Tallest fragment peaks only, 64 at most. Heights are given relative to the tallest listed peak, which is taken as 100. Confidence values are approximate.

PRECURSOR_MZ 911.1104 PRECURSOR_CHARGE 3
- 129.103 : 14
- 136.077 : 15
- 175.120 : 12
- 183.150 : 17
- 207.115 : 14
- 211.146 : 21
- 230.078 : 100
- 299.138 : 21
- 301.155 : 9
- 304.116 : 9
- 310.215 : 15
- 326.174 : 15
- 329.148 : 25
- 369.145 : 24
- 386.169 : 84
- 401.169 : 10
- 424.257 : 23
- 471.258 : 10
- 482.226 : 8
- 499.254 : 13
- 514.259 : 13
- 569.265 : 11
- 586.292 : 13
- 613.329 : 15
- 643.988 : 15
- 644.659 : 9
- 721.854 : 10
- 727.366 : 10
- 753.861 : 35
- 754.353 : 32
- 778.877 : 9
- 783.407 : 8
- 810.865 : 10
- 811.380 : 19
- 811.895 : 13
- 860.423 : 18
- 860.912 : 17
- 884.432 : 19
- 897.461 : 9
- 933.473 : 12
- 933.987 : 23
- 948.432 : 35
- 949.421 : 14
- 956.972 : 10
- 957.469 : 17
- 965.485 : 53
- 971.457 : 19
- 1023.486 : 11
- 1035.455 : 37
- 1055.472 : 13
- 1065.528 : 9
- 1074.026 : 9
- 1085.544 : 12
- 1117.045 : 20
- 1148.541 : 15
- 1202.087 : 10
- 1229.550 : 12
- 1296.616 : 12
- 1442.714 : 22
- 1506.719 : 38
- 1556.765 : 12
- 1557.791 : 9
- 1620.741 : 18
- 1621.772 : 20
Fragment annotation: {"175.120": "y(1)", "948.432": "y(7)", "1035.455": "y(8)", "1148.541": "y(9)", "1506.719": "y(12)", "753.861": "y(12)++", "1620.741": "y(13)", "860.423": "y(14)++", "965.485": "y(16)++", "1117.045": "y(19)++", "1202.087": "y(21)++", "230.078": "b(2)", "329.148": "b(3)", "386.169": "b(4)", "499.254": "b(5)", "586.292": "b(6)", "971.457": "y(8)-CH4SO", "1442.714": "y(12)-CH4SO", "721.854": "y(12)-CH4SO++", "956.972": "y(16)-NH3++", "369.145": "b(4)-NH3", "482.226": "b(5)-NH3", "569.265": "b(6)-NH3", "301.155": "a(3)", "471.258": "a(5)", "183.150": "int PI-CO", "211.146": "int PI", "304.116": "int STD", "310.215": "int PIV", "326.174": "int DPI", "401.169": "int STDP", "424.257": "int PIVN", "957.469": "y(16)-NH3++ M+1"}
Best candidate: DNVGISTDPIVNPNFISPHNFM(+15.99)MR
Reliability: uncertain
Also possible: DNVGISTDPIVNPNFISPHNFMM(+15.99)R (uncertain)
The doubt is over which residue is modified.
Measured neutral mass: 2730.309 Da

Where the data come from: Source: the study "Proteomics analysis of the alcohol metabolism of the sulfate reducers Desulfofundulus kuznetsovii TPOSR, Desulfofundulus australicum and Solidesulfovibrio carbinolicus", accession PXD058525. Recorded for this sample: material: cells; genotype: wild type; treatment: electron donor: ethanol; dose: 20 mM; medium: sulfate basal medium with cobalt and vitamin B12; time: mid-exponential phase. The protein sample was treated with trypsin for digestion. Instrument used: Orbitrap Exploris 480. Fragmentation used: HCD.